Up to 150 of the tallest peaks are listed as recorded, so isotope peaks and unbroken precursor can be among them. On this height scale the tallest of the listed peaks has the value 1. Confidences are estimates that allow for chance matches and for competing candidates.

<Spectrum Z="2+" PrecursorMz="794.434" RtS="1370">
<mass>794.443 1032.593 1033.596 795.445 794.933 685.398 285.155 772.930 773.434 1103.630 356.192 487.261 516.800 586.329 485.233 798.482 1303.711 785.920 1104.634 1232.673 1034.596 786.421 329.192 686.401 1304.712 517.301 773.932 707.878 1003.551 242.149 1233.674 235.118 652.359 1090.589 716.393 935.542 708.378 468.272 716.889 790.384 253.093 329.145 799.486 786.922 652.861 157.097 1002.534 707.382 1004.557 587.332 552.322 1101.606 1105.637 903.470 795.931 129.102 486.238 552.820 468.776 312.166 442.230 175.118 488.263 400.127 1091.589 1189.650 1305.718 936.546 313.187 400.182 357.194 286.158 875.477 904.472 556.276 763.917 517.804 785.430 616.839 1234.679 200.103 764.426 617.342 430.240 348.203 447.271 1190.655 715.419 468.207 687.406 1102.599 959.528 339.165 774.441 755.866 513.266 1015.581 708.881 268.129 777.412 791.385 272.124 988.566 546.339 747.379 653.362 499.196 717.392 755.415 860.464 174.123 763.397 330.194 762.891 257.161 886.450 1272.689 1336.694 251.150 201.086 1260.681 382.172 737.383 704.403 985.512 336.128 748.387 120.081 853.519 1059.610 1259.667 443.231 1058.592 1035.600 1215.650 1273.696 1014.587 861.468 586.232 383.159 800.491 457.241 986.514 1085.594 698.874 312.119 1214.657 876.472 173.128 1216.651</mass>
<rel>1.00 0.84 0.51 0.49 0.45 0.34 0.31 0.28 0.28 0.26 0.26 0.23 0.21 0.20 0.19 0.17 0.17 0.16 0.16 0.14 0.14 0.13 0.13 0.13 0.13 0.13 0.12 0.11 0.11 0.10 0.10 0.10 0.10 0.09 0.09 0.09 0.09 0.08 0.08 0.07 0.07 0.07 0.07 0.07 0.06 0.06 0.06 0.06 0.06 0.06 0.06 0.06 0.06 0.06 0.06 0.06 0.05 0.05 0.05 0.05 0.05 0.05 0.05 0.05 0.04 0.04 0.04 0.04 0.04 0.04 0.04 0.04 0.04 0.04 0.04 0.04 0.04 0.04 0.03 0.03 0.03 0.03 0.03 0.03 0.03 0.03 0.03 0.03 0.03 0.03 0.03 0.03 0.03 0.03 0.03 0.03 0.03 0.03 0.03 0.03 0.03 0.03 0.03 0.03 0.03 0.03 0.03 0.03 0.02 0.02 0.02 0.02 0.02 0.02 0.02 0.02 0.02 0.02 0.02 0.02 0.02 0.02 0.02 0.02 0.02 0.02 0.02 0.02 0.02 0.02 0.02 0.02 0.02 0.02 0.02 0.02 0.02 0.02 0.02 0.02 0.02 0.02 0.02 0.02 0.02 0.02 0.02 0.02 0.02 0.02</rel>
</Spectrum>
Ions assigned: 129.10 [a1]; 157.10 [b1]; 175.12 [y1]; 200.10 [internal-QA]; 201.09 [internal-AE]; 235.12 [internal-PH]; 251.15 [internal-HI]; 257.16 [a2]; 268.13 [b2-NH3]; 272.12 [internal-AEA]; 285.16 [b2]; 286.16 [b2 M+1]; 312.17 [y3-NH3]; 329.15 [internal-QAE]; 329.19 [y3]; 330.19 [y3 M+1]; 339.17 [b3-NH3]; 348.20 [internal-PHI]; 356.19 [b3]; 357.19 [b3 M+1]; 400.18 [internal-QAEA]; 430.24 [y4]; 447.27 [internal-PHIV]; 457.24 [a4]; 468.21 [b4-NH3]; 468.27 [y9(2+)]; 468.78 [y9(2+) M+1]; 485.23 [b4]; 486.24 [b4 M+1]; 487.26 [y5]; 488.26 [y5 M+1]; 516.80 [y10(2+)]; 517.30 [y10(2+) M+1]; 517.80 [y10(2+) M+2]; 546.34 [internal-PHIVV]; 552.32 [y11(2+)]; 552.82 [y11(2+) M+1]; 556.28 [b5]; 586.33 [y6]; 587.33 [y6 M+1]; 616.84 [y12(2+)]; 617.34 [y12(2+) M+1]; 652.36 [y13(2+)]; 652.86 [y13(2+) M+1]; 653.36 [y13(2+) M+2]; 685.40 [y7]; 686.40 [y7 M+1]; 687.41 [y7 M+2]; 707.38 [b14(2+)]; 707.88 [y14-NH3(2+)]; 708.38 [y14-NH3(2+) M+1]; 708.88 [y14-NH3(2+) M+2]; 716.39 [y14(2+)]; 716.89 [y14(2+) M+1]; 717.39 [y14(2+) M+2]; 785.43 [parent-H2O(2+)]; 785.92 [parent-NH3(2+)]; 786.42 [parent-NH3(2+) M+1]; 786.92 [parent-NH3(2+) M+2]; 790.38 [b7]; 791.39 [b7 M+1]; 798.48 [y8]; 799.49 [y8 M+1]; 800.49 [y8 M+2]; 875.48 [a8]; 903.47 [b8]; 904.47 [b8 M+1]; 935.54 [y9]; 936.55 [y9 M+1]; 985.51 [b9-NH3]; 986.51 [b9-NH3 M+1]; 1002.53 [b9]; 1014.59 [y10-H2O]; 1032.59 [y10]; 1033.60 [y10 M+1]; 1034.60 [y10 M+2]; 1035.60 [y10 M+3]; 1101.61 [b10]; 1103.63 [y11]; 1104.63 [y11 M+1]; 1105.64 [y11 M+2]; 1214.66 [y12-H2O]; 1215.65 [y12-NH3]; 1216.65 [y12-NH3 M+1]; 1232.67 [y12]; 1233.67 [y12 M+1]; 1234.68 [y12 M+2]; 1259.67 [b12]; 1260.68 [b12 M+1]; 1303.71 [y13]; 1304.71 [y13 M+1]; 1305.72 [y13 M+2]
Leading candidate: (+43.01)-LQAEAPHIVVGTPGR
Estimated confidence: 0.99
Other candidates: none in contention
PTMs: carbamylation on the N-terminus
Molecular formula: C69H114N22O21
Calculated mass: 1586.8529 Da
Protein match: Eukaryotic initiation factor 4A-II (EIF4A2, Q14240)
Position in protein: 148-162
Order not shown by the fragments: P13-G14

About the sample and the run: The sample analysed here came from Homo sapiens. Sample conditions: run type: fraction series; strain: HEK293; material: cells; fraction: 09. Protease: trypsin. Fragmentation technique: HCD.